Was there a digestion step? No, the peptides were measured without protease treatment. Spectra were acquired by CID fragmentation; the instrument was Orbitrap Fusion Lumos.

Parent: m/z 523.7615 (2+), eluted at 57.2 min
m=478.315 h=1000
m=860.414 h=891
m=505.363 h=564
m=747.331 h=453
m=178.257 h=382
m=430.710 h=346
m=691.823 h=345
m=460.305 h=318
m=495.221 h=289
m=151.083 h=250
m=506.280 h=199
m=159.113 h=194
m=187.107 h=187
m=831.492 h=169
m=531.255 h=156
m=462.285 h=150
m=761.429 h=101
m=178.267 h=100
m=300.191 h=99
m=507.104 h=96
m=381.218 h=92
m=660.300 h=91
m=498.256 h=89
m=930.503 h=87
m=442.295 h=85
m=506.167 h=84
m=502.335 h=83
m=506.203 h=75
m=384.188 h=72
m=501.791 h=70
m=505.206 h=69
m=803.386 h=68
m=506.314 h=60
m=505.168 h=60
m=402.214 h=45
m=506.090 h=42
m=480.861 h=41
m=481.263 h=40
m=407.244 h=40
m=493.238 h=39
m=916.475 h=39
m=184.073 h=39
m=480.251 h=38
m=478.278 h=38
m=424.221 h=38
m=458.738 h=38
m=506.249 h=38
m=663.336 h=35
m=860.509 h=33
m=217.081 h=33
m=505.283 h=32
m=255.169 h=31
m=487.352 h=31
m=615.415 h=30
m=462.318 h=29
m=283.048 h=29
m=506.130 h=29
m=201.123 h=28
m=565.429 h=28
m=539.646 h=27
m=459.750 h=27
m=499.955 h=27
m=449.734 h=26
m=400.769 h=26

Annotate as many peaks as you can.
159.113 is a2, 187.107 is b2, 300.191 is b3, 384.188 is y3, 430.710 is y7^2, 498.256 is b5-H2O, 531.255 is y4, 660.300 is y5, 663.336 is b6, 747.331 is y6, 860.414 is y7

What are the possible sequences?
  SVISEFVEH - 99%